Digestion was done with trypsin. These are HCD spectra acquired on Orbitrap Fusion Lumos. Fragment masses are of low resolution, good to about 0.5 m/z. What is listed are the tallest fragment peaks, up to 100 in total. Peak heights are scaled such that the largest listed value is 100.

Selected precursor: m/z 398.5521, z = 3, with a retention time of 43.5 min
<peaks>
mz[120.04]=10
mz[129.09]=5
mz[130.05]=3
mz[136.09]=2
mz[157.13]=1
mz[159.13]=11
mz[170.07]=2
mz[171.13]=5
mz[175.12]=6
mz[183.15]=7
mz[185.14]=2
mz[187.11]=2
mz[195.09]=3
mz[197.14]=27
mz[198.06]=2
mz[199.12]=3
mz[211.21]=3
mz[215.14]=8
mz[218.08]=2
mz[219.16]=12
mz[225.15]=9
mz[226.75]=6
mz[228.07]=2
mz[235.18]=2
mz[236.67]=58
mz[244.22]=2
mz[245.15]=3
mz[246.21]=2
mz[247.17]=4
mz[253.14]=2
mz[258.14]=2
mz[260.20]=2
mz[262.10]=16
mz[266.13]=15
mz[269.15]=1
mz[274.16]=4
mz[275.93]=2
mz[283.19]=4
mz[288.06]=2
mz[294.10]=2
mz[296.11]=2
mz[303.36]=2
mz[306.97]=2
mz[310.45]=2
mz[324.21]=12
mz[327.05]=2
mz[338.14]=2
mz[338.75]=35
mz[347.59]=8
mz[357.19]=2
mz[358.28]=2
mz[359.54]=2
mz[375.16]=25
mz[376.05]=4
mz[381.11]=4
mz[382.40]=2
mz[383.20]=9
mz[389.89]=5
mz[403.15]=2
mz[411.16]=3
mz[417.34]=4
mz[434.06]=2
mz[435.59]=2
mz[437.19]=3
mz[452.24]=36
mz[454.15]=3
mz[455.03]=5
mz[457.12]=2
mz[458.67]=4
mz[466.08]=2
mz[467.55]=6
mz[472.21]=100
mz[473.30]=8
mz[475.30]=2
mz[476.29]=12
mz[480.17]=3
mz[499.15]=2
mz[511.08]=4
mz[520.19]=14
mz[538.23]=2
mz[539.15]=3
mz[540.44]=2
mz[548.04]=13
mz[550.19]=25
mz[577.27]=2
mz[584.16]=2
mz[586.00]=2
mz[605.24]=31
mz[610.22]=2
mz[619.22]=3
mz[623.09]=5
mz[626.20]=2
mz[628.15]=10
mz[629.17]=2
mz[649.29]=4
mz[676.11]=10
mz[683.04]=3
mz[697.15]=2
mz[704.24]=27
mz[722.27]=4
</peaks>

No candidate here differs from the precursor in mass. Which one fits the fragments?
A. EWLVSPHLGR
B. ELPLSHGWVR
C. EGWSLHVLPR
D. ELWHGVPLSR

D, which is ELWHGVPLSR. Matched ions (b and y): 2 for A, 5 for B, 4 for C and 11 for D.

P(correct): 99%
Fragment annotation: 159.13 (immonium W), 175.12 (y_1+), 225.15 (b_2-H2O+), 236.67 (y_4++), 262.10 (y_2+), 375.16 (y_3+), 376.05 (y_3+ isotope), 383.20 (y_7++), 472.21 (y_4+), 473.30 (y_4+ isotope), 476.29 (y_8++), 605.24 (b_5-H2O+), 628.15 (y_6+), 629.17 (y_6+ isotope), 704.24 (b_6-H2O+), 722.27 (b_6+)